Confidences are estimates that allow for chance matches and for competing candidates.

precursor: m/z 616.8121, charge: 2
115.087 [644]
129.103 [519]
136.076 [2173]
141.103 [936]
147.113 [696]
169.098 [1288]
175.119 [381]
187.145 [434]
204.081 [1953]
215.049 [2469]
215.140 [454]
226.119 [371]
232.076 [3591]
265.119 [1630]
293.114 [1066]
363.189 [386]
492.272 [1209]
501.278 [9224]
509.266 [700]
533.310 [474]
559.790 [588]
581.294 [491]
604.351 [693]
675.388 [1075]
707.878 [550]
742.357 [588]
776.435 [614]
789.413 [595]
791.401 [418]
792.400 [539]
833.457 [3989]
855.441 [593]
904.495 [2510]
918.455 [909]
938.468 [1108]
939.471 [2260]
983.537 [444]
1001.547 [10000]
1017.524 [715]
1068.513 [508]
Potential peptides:
* AC[Carbamidomethyl]PAGTAAC[Carbamidomethyl]LLK [high, 99%]
Mods: carbamidomethylation on C2 and carbamidomethylation on C9; Formula: C51H89N15O16S2; Share of listed intensity explained: 67%; Bonds covered: 9 of 11; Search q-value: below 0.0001; Measured neutral mass: 1231.610 Da
Ions assigned:
| m/z | ion |
|---|---|
| 129.103 | y1-H2O |
| 141.103 | int PA-CO |
| 147.113 | y1 |
| 169.098 | int PA |
| 204.081 | a2 |
| 226.119 | int PAG |
| 232.076 | b2 |
| 492.272 | y10-H2O(2+) |
| 501.278 | y10(2+) |
| 533.310 | y4 |
| 581.294 | y11(2+) |
| 604.351 | y5 |
| 675.388 | y6 |
| 776.435 | y7 |
| 833.457 | y8 |
| 904.495 | y9 |
| 983.537 | y10-H2O |
| 1001.547 | y10 |

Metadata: The sample was taken from Cricetulus griseus. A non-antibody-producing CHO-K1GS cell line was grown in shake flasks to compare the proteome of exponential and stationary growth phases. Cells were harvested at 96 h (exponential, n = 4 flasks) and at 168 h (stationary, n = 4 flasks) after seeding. Conditions of this sample: strain: CHO-K1GS (non-antibody producing); material: cell pellet; medium: CD FortiCHO with 4 mM L-glutamine; treatment: cycloheximide before harvest; dose: 100 µg/ml for 5 min; time: 96 h (exponential phase). Peptides were generated by digestion with trypsin. The mass spectrometer used was Orbitrap Eclipse, with HCD as the fragmentation method.